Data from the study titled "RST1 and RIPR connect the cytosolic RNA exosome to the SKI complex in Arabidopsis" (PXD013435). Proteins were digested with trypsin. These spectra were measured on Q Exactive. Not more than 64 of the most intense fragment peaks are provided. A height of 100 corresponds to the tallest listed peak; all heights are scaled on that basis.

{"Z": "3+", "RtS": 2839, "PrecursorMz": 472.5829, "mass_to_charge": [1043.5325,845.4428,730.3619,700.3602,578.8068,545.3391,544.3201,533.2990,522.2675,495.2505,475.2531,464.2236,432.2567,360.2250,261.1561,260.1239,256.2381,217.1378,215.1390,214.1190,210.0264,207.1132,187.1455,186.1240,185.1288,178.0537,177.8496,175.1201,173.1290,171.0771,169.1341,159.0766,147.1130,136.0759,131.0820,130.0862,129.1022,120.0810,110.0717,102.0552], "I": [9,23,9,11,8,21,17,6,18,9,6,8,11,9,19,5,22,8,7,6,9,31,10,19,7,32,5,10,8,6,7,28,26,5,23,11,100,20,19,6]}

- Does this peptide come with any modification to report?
  No, there is none to report.

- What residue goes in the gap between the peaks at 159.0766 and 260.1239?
  That is a gap of 101.0473, so it matches threonine (T) (residue mass 101.0477).

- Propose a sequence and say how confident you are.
  TGTLTTNHMVVNK - 99%

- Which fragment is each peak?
  Imm-H 110.0717 | y1-H2O+ 129.1022 | y1-NH3+ 130.0862 | y2++ 131.0820 | y1+ 147.1130 | b2+ 159.0766 | b3+ 260.1239 | y2+ 261.1561 | y3+ 360.2250 | y9++ 522.2675 | y10++ 578.8068 | y9+ 1043.5325

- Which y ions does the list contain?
  y1, y2, y3, y9 and y10.